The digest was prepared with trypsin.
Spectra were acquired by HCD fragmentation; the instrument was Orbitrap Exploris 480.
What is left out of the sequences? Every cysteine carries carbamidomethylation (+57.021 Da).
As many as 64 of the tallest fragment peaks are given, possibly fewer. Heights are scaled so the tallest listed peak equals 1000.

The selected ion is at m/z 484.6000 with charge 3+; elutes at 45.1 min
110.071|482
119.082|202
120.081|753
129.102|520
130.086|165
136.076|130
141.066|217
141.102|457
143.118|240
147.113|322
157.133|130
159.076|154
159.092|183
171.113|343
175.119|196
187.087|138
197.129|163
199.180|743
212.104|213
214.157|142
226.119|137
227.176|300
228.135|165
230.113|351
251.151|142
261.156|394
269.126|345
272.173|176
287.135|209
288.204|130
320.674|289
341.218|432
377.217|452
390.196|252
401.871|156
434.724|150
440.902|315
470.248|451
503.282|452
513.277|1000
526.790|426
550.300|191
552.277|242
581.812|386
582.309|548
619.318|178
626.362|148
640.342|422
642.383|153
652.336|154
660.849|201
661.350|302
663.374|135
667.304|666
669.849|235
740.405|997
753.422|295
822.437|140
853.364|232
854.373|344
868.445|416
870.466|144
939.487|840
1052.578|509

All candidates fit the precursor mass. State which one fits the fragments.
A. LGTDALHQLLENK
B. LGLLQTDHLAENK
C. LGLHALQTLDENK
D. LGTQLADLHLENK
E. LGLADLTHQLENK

Choice D, LGTQLADLHLENK. Count of matched b and y ions: 6 for A, 5 for B, 5 for C, 16 for D and 6 for E.

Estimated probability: 99%
Annotated peaks: 147.11: y1, 261.16: y2, 390.20: y3, 503.28: y4, 640.34: y5, 320.67: y5^2+, 753.42: y6, 377.22: y6^2+, 868.45: y7, 434.72: y7^2+, 939.49: y8, 470.25: y8^2+, 1052.58: y9, 526.79: y9^2+, 669.85: y12^2+, 171.11: b2, 129.10: y1-H2O, 130.09: y1-NH3, 187.09: y3-NH3^2+, 581.81: y10-H2O^2+, 582.31: y10-NH3^2+, 660.85: y12-H2O^2+, 661.35: y12-NH3^2+, 143.12: a2, 141.07: int GT-H2O, 159.08: int GT, 212.10: int TQ-H2O, 230.11: int TQ, 251.15: int LH, 269.13: int GTQ-H2O, 287.14: int GTQ, 110.07: H immonium